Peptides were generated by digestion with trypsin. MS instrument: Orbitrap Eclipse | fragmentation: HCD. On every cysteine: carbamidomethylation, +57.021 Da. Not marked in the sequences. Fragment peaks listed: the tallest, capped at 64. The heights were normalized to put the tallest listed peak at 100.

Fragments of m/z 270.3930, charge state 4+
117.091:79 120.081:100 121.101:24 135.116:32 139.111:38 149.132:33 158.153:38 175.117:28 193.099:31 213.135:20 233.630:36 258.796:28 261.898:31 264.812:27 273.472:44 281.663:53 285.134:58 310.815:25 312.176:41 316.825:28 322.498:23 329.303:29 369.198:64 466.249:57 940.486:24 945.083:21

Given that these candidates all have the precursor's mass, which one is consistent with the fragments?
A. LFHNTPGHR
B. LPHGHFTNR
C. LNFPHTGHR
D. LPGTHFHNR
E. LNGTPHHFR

LFHNTPGHR (A). Matched b and y ions per candidate: 7 for A, 2 for B, 4 for C, 2 for D and 2 for E.

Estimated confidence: confident, 99%
Marked peaks: F immonium 120.081, y(1) 175.117, y(4)++ 233.630, y(7)+++ 273.472, y(2) 312.176, y(8)+++ 322.498, y(3) 369.198, y(4) 466.249